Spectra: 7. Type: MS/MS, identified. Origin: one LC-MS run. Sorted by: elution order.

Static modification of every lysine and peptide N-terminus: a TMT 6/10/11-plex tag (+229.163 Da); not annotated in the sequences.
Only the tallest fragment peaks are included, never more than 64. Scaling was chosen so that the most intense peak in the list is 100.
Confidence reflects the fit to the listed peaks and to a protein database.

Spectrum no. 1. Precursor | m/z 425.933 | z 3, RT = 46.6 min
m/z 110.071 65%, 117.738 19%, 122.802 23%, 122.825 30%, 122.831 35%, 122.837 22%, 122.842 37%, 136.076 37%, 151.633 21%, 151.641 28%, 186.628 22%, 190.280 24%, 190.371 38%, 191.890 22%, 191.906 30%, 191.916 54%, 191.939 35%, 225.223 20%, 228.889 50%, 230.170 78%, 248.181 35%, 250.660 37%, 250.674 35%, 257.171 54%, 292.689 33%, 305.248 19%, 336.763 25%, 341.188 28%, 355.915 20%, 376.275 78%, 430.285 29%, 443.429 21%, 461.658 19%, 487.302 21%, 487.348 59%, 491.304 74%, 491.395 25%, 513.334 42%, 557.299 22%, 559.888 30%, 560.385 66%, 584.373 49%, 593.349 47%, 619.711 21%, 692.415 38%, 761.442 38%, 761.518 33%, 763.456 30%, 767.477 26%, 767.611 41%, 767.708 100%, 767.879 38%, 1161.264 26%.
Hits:
#1 VTYVAHK (prob. 95%)
Fragment matches:
| m/z | ion |
|---|---|
| 110.071 | imm. H |
| 136.076 | imm. Y |
| 230.170 | intact tag |
| 257.171 | y2²⁺ |
| 292.689 | y3²⁺ |
| 376.275 | y1 |
| 430.285 | b2 |
| 513.334 | y2 |
| 584.373 | y3 |
| 593.349 | b3 |
| 692.415 | b4 |
| 763.456 | b5 |

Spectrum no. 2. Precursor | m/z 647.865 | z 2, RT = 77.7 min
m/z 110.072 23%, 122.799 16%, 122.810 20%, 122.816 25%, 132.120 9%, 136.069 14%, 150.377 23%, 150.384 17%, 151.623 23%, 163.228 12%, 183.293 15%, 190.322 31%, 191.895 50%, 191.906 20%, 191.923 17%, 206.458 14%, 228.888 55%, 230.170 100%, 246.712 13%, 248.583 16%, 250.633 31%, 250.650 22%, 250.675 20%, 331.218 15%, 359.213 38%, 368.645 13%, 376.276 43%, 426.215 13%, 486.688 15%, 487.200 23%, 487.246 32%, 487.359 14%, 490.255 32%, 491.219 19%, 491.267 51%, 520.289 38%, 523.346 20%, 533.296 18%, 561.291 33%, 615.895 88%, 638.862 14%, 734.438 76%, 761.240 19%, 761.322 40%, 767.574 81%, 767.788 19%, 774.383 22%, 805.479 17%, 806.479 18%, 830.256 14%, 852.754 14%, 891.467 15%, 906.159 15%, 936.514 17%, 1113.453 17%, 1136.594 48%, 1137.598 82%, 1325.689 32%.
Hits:
#1 EMAPNFK (prob. 99%)
Fragment matches:
| m/z | ion |
|---|---|
| 230.170 | intact tag |
| 331.218 | a1 |
| 359.213 | b1 |
| 376.276 | y1 |
| 490.255 | b2 |
| 523.346 | y2 |
| 533.296 | a3 |
| 561.291 | b3 |
| 638.862 | prec-H2O²⁺ |
| 734.438 | y4 |
| 805.479 | y5 |
| 936.514 | y6 |

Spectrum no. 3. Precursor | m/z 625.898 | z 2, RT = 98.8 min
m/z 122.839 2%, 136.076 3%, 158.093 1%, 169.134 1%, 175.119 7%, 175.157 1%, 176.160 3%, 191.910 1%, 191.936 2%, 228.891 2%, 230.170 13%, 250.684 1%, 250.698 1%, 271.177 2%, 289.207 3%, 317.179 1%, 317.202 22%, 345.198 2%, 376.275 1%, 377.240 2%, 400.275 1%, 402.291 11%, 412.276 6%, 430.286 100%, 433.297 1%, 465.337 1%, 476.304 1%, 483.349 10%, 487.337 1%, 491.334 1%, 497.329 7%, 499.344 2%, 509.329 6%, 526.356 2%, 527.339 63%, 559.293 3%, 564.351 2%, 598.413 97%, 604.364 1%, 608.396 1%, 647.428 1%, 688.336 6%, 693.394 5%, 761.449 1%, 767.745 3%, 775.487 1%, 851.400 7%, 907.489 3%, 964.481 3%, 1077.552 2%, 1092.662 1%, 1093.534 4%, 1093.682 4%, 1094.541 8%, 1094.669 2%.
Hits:
#1 FVQLTGK (prob. 90%)
Fragment matches:
| m/z | ion |
|---|---|
| 230.170 | intact tag |
| 376.275 | y1 |
| 377.240 | b1 |
| 433.297 | y2 |
| 476.304 | b2 |
| 604.364 | b3 |
| 647.428 | y4 |
| 775.487 | y5 |
Probably co-isolated: DVDEYILR (2+, m/z 626.34): y1 175.119, b3 559.293, y4 564.351, b4 688.336, y5 693.394, b5 851.400, y7 907.489, b6 964.481

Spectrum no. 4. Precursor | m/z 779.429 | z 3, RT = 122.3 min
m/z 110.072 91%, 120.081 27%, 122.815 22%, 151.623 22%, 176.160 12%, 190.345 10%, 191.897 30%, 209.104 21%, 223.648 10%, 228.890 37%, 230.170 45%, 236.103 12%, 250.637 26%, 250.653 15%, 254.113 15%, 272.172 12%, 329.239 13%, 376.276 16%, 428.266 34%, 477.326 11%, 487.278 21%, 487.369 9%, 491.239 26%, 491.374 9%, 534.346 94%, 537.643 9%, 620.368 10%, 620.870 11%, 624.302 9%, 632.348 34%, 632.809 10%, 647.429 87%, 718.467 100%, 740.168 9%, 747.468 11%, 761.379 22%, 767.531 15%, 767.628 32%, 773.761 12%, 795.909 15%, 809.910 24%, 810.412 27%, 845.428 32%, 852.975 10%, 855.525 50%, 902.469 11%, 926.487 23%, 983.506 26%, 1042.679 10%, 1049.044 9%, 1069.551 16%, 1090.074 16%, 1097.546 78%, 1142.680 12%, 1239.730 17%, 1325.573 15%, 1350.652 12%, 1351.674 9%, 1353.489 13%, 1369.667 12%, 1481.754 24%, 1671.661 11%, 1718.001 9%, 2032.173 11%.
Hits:
#1 VSTDFFGNPSSLHALGTK (prob. 99%)
Fragment matches:
| m/z | ion |
|---|---|
| 110.072 | imm. H |
| 120.081 | imm. F |
| 209.104 | internal-HA |
| 230.170 | intact tag |
| 329.239 | b1 |
| 376.276 | y1 |
| 428.266 | y6²⁺ |
| 477.326 | y2 |
| 534.346 | y3 |
| 620.368 | y10²⁺ |
| 620.870 | y10²⁺ M+1 |
| 632.348 | b4 |
| 647.429 | y4 |
| 718.467 | y5 |
| 773.761 | prec-NH3³⁺ |
| 809.910 | b13²⁺ |
| 810.412 | b13²⁺ M+1 |
| 845.428 | b14²⁺ |
| 852.975 | y14²⁺ |
| 855.525 | y6 |
| 926.487 | b6 |
| 983.506 | b7 |
| 1069.551 | a8 |
| 1097.546 | b8 |
| 1142.680 | y9 |
| 1239.730 | y10 |
| 1350.652 | b11-H2O |
| 1481.754 | b12 |

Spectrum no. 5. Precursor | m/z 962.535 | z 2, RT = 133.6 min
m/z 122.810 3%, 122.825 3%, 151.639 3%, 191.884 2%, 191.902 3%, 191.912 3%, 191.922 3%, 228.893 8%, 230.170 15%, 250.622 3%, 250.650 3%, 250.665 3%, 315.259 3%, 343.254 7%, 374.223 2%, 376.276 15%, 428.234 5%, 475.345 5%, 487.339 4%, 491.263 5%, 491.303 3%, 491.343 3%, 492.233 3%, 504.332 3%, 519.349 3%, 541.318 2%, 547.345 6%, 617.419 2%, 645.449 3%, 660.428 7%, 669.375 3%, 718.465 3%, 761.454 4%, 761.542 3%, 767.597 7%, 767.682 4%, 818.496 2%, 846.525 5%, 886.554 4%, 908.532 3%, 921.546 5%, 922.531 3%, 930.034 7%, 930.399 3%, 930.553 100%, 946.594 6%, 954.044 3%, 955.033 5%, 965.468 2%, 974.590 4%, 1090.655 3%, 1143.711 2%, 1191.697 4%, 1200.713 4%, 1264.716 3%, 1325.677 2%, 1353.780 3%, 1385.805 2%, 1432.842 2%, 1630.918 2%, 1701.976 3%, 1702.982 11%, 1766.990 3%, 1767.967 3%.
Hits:
#1 M[Oxidation]DIQTMIQTLQK (prob. 90%)
Fragment matches:
| m/z | ion |
|---|---|
| 230.170 | intact tag |
| 376.276 | y1 |
| 428.234 | b2-CH4SO |
| 492.233 | b2 |
| 504.332 | y2 |
| 541.318 | b3-CH4SO |
| 617.419 | y3 |
| 669.375 | b4-CH4SO |
| 718.465 | y4 |
| 846.525 | y5 |
| 965.468 | b6 |
| 1090.655 | y7 |
| 1191.697 | y8 |
| 1432.842 | y10 |
Probably co-isolated: LGFIGTGVM[Oxidation]GTGIVK (2+, m/z 962.58): y2 475.345, b3 547.345, y4 645.449, b4 660.428, b6 818.496, b8 974.590, y11 1264.716

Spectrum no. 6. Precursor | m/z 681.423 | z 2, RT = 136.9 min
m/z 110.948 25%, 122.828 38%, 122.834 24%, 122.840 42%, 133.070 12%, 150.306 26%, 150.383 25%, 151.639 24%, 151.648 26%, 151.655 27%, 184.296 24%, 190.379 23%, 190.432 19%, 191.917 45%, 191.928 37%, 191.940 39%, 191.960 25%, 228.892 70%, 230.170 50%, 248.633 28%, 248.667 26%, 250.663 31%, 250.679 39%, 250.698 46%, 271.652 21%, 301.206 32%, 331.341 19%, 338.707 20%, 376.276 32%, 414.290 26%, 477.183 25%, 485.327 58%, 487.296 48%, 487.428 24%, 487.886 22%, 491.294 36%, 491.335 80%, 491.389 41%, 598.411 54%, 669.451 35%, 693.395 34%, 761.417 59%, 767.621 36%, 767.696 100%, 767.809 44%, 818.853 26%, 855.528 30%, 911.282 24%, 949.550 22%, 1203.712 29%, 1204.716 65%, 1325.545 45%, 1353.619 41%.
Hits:
#1 AIALAWMK (prob. 99%)
Fragment matches:
| m/z | ion |
|---|---|
| 230.170 | intact tag |
| 301.206 | b1 |
| 376.276 | y1 |
| 414.290 | b2 |
| 485.327 | b3 |
| 598.411 | b4 |
| 669.451 | b5 |
| 693.395 | y3 |
| 855.528 | b6 |

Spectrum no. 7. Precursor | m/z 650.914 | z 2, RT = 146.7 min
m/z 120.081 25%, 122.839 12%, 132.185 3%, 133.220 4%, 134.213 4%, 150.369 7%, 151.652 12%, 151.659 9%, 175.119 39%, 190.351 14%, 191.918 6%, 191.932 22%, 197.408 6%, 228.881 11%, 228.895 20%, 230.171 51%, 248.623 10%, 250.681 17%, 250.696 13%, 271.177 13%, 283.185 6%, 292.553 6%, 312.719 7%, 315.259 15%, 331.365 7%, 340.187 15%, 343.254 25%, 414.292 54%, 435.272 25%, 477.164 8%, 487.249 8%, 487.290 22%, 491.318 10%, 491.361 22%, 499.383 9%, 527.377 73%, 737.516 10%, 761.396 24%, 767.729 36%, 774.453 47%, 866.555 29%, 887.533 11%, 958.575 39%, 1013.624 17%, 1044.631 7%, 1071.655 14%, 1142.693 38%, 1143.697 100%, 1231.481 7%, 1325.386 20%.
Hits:
#1 LAIPIEFLR (prob. 99%)
Fragment matches:
| m/z | ion |
|---|---|
| 120.081 | imm. F |
| 175.119 | y1 |
| 230.171 | intact tag |
| 271.177 | y2-NH3 |
| 315.259 | a1 |
| 340.187 | internal-PIE |
| 343.254 | b1 |
| 414.292 | b2 |
| 435.272 | y3 |
| 499.383 | a3 |
| 527.377 | b3 |
| 737.516 | b5 |
| 774.453 | y6 |
| 866.555 | b6 |
| 887.533 | y7 |
| 958.575 | y8 |
| 1013.624 | b7 |

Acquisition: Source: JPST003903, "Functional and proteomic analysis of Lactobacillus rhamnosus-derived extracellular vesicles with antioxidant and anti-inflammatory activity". Sampled organism(s): Lacticaseibacillus rhamnosus. Experimental condition: strain: BS-Pro-8 (KCTC 15876BP); material: bacterial vesicles (extracellular vesicles and cell-derived vesicles, pooled); method: TMT 6-plex, nano-LC C18, Orbitrap Exploris 480; tmt channels: extracellular vesicles and cell-derived vesicles. Proteolysis was carried out with trypsin. The fragmentation method was HCD.